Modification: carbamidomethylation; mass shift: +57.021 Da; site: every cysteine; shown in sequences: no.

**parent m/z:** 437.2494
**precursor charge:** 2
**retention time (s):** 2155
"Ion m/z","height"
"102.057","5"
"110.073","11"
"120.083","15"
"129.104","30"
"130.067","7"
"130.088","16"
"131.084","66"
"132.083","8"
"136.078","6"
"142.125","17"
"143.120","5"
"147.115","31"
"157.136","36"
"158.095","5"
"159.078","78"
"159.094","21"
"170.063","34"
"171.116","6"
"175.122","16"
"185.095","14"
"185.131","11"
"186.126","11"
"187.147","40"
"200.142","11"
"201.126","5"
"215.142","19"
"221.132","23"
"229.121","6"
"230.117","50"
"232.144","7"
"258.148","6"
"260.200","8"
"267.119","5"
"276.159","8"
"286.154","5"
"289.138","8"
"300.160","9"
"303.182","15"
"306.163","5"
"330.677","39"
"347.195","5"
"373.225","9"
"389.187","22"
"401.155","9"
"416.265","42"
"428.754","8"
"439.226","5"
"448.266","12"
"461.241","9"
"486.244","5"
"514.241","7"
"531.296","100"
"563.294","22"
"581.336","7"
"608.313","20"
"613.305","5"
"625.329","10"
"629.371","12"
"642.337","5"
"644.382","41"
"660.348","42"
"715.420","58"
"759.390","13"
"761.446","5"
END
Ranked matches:
1. SAAIDLAGR - high, 99%
Precursor mass error: +14.5 ppm | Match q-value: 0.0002 | Observed mass: 872.484 Da | Residues whose order the peaks leave open: S1-A2
Annotated peaks:
| m/z | ion |
|---|---|
| 175.12 | y1 |
| 232.14 | y2 |
| 303.18 | y3 |
| 416.27 | y4 |
| 531.30 | y5 |
| 644.38 | y6 |
| 715.42 | y7 |
| 159.08 | b2 |
| 230.12 | b3 |
| 158.10 | y1-NH3 |
| 286.15 | y3-NH3 |
| 131.08 | a2 |
| 157.14 | AI-CO internal |
| 185.13 | AI internal |
| 201.13 | ID-CO internal |
| 229.12 | ID internal |
| 300.16 | AID internal |

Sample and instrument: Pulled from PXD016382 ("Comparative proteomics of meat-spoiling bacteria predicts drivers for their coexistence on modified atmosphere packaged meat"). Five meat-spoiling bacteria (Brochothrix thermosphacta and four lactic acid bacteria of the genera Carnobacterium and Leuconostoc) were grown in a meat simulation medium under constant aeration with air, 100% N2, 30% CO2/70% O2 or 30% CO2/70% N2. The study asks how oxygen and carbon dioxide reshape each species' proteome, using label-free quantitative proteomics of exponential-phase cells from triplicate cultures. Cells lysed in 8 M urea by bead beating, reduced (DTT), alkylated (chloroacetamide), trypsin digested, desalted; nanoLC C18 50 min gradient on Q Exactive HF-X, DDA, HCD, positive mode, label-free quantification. Recorded for this sample: material: bacterial cells; medium: meat simulation medium; time: exponential growth phase. Peptides were produced with trypsin as the protease. The peptide ions were fragmented by HCD; the mass spectrometer was Q Exactive HF-X.